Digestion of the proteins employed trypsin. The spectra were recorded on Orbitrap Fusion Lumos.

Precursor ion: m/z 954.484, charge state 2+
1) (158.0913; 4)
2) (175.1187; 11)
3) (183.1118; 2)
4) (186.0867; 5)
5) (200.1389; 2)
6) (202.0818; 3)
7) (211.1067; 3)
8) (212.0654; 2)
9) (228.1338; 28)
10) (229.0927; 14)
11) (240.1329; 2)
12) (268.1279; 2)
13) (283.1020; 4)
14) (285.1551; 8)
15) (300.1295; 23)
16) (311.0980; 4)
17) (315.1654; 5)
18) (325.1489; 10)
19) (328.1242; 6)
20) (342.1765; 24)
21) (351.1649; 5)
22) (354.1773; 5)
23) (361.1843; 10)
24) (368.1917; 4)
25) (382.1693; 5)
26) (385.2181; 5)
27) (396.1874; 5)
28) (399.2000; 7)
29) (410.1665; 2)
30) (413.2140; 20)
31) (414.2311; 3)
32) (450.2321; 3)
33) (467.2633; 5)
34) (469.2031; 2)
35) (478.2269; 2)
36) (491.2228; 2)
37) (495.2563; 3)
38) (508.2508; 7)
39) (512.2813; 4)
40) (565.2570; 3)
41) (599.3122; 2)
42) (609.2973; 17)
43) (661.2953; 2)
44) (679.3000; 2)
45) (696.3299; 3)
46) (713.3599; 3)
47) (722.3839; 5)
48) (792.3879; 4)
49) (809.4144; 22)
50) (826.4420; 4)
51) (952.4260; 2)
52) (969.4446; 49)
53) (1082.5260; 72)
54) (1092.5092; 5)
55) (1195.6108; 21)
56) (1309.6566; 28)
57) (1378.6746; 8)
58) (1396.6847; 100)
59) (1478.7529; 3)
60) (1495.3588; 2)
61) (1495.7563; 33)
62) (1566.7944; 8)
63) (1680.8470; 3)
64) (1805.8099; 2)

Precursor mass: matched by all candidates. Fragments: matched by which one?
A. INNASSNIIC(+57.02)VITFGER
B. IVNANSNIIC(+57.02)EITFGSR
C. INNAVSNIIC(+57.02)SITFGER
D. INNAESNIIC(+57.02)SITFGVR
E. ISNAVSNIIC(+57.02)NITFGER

INNAVSNIIC(+57.02)SITFGER, option C. Series b and y, matched ions: 11 for A, 11 for B, 21 for C, 7 for D and 6 for E.

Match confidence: very high, 99%
Peak labels: 1396.6847 y12, 1082.5260 y9, 969.4446 y8, 1495.7563 y13, 228.1338 b2, 1309.6566 y11, 342.1765 b3, 300.1295 internal NNA, 809.4144 y7, 1195.6108 y10, 413.2140 b4, 609.2973 y5, 229.0927 internal NN, 175.1187 y1, 325.1489 b3-NH3, 361.1843 y3, 1378.6746 y12-H2O, 285.1551 internal NAV, 1566.7944 y14, 399.2000 internal NNAV, 508.2508 y4, 722.3839 y6, 186.0867 internal NA, 396.1874 b4-NH3, 315.1654 internal SNI, 385.2181 a4, 512.2813 b5, 158.0913 y1-NH3, 792.3879 y7-NH3, 826.4420 b8, 211.1067 b2-NH3, 713.3599 b7, 202.0818 internal SN, 696.3299 b7-NH3, 495.2563 b5-NH3, 1680.8470 y15, 414.2311 internal VSNI, 952.4260 y8-NH3, 599.3122 b6, 200.1389 a2, 491.2228 y4-NH3